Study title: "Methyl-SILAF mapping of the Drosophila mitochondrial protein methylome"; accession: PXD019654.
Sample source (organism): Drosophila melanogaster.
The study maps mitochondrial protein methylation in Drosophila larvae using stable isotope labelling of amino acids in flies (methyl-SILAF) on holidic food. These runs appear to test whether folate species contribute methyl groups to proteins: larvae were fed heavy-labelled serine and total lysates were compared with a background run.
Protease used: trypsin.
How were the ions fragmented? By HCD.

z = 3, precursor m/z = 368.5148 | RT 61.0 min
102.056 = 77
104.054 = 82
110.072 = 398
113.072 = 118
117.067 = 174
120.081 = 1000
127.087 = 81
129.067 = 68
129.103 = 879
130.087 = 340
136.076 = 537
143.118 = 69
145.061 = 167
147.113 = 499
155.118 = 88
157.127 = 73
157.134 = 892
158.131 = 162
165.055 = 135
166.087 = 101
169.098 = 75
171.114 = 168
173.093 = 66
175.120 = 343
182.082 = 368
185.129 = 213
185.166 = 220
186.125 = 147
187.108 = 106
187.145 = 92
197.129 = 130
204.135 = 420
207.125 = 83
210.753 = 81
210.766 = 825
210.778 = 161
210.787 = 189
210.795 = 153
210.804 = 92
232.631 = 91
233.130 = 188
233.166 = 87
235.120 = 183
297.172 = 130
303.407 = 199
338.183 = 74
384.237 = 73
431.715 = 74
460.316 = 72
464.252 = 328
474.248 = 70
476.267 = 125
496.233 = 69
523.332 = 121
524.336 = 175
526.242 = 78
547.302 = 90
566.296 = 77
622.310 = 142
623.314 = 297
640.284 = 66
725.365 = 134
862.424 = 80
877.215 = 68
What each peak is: 120.081: imm. F | 129.103: y1-H2O+ | 136.076: imm. Y | 147.113: y1+ | 204.135: y2+ | 110.072: imm. H | 130.087: y1-NH3+ | 464.252: y4+ | 117.067: a2+ | 145.061: b2+ | 186.125: y2-H2O+ | 725.365: y6+ | 187.108: y2-NH3+ | 232.631: y4++ | 862.424: y7+ | 526.242: b5+ | 431.715: y7++ | 496.233: internal-PHFN | 640.284: b6+
Candidates, best first:
1. SGPHFNPYGK, probability 99%
Molecular formula: C51H70N14O14
Calculated monoisotopic mass: 1102.5196 Da
Intensity explained: 43%
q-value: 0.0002
Source protein: Superoxide dismutase [Cu-Zn] (Sod1, P61851)
Location: 59-68
Residues whose order the peaks leave open: S1-G2, P7-Y8